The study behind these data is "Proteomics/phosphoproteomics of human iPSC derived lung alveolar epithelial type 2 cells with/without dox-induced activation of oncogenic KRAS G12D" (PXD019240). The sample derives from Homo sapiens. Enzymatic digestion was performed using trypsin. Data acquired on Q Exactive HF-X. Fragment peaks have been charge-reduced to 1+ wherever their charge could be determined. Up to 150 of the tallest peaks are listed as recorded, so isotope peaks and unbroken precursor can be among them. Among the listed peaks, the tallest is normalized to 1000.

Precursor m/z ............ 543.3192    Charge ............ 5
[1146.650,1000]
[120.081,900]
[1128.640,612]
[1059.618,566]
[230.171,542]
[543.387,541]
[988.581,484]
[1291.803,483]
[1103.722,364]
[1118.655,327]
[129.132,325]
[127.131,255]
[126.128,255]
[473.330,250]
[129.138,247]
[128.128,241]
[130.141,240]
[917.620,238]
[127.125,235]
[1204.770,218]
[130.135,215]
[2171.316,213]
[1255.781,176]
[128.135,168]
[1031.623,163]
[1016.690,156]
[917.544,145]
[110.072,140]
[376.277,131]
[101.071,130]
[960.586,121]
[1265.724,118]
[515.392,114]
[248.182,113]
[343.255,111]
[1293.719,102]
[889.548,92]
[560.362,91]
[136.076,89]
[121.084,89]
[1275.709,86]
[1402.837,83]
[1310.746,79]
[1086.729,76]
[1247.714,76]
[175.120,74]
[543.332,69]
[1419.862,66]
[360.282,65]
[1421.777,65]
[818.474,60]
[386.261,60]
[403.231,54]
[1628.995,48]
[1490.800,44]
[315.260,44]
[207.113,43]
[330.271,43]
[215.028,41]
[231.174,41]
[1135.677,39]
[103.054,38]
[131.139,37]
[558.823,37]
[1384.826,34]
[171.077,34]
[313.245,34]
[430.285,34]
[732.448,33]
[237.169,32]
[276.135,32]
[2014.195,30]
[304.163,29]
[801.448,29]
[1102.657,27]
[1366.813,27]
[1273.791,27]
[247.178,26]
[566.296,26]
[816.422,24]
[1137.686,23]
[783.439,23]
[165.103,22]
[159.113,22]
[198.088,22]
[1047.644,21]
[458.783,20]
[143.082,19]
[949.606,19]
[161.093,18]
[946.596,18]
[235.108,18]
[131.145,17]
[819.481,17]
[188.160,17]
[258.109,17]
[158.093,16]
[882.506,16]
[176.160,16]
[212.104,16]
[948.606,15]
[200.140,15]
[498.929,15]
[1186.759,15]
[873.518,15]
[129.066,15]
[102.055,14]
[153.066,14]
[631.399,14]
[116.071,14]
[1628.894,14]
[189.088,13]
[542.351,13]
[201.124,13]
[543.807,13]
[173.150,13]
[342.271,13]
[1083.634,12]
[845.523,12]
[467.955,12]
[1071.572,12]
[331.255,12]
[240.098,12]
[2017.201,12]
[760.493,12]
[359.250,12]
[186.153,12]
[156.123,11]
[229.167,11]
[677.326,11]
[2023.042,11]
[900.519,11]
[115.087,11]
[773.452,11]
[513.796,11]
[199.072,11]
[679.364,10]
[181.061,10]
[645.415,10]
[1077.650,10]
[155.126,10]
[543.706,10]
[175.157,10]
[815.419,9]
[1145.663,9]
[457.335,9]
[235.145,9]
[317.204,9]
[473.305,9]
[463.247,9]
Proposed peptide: [TMT6plex]-SRPFTVAASFQSTSVK[TMT6plex]SPK[TMT6plex] - 0.98
Modified residues: a TMT 6/10/11-plex tag on the N-terminus, a TMT 6/10/11-plex tag on K16 and a TMT 6/10/11-plex tag on K19
Elemental formula: C114[13C]12H205N28[15N]3O34
Theoretical neutral mass: 2711.5579 Da
Cleavages seen: 16 of 18
Interpreted peaks: {"376.277": "y1", "473.330": "y2", "237.169": "y2^2+", "560.362": "y3", "917.620": "y4", "1016.690": "y5", "1103.722": "y6", "1204.770": "y7", "1291.803": "y8", "1419.862": "y9", "317.204": "b1", "473.305": "b2", "818.474": "b5", "917.544": "b6", "988.581": "b7", "1059.618": "b8", "1146.650": "b9", "1293.719": "b10", "1421.777": "b11", "359.250": "y1-17", "542.351": "y3-18", "1186.759": "y7-18", "1273.791": "y8-18", "1402.837": "y9-17", "801.448": "b5-17", "900.519": "b6-17", "1128.640": "b9-18", "1275.709": "b10-18", "1490.800": "b12-18", "889.548": "a6", "960.586": "a7", "1031.623": "a8", "1118.655": "a9", "1265.724": "a10", "115.087": "internal AA-28", "143.082": "internal AA", "161.093": "internal ST-28", "171.077": "internal ST-18", "189.088": "internal ST", "201.124": "internal TV", "207.113": "internal SF-28", "235.108": "internal SF", "276.135": "internal FQ", "457.335": "internal VK[TMT6plex]", "631.399": "internal SVK[TMT6plex]S", "645.415": "internal TSVK[TMT6plex]", "101.071": "imm. Q", "120.081": "imm. F", "230.171": "intact tag", "126.128": "reporter", "127.125": "reporter", "127.131": "reporter", "128.128": "reporter", "128.135": "reporter", "129.132": "reporter", "129.138": "reporter", "130.135": "reporter", "130.141": "reporter", "131.139": "reporter", "131.145": "reporter", "121.084": "imm. F M+1", "231.174": "intact tag M+1", "819.481": "b5 M+1"}